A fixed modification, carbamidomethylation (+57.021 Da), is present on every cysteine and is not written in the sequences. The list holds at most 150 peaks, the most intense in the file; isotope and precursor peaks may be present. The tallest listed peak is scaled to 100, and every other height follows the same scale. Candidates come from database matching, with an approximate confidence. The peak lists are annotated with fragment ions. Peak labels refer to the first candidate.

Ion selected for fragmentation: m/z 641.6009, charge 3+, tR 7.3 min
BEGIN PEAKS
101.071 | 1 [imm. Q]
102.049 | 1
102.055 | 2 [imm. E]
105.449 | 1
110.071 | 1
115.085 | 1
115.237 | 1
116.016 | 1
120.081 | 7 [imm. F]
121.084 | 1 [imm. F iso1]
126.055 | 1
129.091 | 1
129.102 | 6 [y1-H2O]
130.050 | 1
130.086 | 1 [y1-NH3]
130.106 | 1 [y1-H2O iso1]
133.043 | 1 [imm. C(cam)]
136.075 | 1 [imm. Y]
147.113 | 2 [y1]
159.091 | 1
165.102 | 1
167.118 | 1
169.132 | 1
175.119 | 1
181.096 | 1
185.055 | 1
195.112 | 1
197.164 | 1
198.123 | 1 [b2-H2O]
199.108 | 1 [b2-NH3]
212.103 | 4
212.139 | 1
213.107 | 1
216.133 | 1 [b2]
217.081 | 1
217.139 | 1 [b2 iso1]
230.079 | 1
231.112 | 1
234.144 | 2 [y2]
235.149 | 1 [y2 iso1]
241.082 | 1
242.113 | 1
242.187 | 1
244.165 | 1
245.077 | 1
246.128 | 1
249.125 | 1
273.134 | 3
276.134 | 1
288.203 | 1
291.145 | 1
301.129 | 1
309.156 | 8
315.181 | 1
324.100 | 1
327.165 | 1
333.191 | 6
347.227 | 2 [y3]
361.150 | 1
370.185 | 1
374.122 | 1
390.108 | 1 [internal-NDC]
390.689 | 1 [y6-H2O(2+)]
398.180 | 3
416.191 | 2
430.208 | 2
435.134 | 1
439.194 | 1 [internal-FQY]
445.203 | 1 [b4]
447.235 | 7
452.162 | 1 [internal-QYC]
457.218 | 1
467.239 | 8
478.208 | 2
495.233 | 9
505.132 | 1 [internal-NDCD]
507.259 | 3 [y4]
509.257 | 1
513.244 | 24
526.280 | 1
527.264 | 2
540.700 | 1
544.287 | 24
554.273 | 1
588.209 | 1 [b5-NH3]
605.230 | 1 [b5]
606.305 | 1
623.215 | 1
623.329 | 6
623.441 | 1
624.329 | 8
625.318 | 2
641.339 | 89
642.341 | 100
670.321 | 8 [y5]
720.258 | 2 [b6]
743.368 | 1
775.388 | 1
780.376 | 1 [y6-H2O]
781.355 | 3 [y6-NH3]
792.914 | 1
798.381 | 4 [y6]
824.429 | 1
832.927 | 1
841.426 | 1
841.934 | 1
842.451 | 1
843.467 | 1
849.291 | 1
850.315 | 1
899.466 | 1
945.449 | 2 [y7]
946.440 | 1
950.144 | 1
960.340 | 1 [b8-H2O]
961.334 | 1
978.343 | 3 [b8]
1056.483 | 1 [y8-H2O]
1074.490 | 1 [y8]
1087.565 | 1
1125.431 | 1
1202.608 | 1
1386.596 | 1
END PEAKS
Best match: SKNDCDEEFQYCLSK - 99%
Elemental formula: C79H119N21O31S2 | Mass error: -0.7 ppm | Matched intensity: 14% | Bonds covered: 12 of 14 | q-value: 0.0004 | Neutral mass: 1921.781 Da

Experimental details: Digest: trypsin. Recorded on Orbitrap Fusion Lumos.